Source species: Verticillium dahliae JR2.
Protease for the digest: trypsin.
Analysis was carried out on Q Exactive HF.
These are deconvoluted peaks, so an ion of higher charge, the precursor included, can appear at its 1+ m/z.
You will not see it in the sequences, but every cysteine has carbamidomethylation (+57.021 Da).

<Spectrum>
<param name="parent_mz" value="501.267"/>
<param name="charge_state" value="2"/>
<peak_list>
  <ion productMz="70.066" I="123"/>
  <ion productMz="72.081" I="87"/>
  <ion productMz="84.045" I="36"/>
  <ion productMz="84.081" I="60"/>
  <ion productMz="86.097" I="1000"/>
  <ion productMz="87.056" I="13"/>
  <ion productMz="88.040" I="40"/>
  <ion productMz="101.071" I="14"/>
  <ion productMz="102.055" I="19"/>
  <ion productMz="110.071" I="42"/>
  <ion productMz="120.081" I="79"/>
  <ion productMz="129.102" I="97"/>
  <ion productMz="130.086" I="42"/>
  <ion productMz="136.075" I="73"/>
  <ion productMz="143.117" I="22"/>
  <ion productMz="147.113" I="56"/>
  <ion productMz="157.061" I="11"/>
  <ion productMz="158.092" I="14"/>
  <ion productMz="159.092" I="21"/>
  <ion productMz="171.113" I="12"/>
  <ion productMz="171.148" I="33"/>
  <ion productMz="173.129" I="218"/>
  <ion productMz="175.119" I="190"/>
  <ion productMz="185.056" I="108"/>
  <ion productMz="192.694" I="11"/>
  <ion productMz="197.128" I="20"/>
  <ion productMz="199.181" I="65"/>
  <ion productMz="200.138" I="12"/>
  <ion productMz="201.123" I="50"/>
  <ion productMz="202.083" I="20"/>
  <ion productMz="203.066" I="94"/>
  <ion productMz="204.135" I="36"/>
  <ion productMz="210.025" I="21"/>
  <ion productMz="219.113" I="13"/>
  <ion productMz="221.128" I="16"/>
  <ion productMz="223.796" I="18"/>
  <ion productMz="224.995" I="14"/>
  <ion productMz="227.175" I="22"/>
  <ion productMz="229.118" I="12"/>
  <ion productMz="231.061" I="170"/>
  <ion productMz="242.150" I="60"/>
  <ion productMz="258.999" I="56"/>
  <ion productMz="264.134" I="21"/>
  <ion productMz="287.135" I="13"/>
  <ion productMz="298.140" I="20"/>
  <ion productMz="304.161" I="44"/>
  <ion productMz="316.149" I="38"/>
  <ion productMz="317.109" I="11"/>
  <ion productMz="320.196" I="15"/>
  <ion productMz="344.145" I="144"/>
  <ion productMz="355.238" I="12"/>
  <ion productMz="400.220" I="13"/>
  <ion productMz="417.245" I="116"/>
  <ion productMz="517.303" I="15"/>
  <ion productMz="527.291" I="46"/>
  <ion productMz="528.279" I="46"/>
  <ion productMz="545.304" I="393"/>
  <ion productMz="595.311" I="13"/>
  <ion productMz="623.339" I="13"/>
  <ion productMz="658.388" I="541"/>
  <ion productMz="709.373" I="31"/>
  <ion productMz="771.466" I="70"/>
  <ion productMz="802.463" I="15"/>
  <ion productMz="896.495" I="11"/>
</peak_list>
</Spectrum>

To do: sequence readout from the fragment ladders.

Precursor m/z 501.267, charge 2+, neutral mass 1000.519 Da.

y ladder, read from the C-terminal end, beginning with water plus a proton (19.018):
y1 175.119: +156.101 = R
y2 304.161: +129.042 = E
y3 417.245: +113.084 = L/I
y4 545.304: +128.059 = Q
y5 658.388: +113.084 = L/I
y6 771.466: +113.078 = L/I
The gap from the last y ion to the whole peptide (MH+) is 230.06, which corresponds to a gap consistent with D + D

The b ladder begins at 1.007 (a proton) and is read from the N-terminus:
b2 231.061: +230.054 = a gap consistent with D + D
b3 344.145: +113.084 = L/I

So far the sequence reads [230.054]LLQLER, with masses in place of the unread parts. Leu and Ile weigh the same, so both are written L.

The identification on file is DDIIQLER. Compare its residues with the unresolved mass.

Gap 230.054 -> DD (230.054)
The whole peptide comes to 1000.519 Da, against 1000.519 measured.

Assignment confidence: 99%
Interpreted peaks:
ion	m/z
immonium E-H2O	84.045
immonium L/I	86.097
a1	88.040
immonium Q	101.071
immonium E	102.055
y1-NH3	158.092
y1	175.119
II-CO internal	199.181
DI-CO internal	201.123
a2	203.066
II internal	227.175
DI internal	229.118
b2	231.061
IQ internal	242.150
y2-NH3	287.135
y2	304.161
a3	316.149
b3	344.145
y3-NH3	400.220
y3	417.245
y4-H2O	527.291
y4-NH3	528.279
y4	545.304
y5	658.388
y6	771.466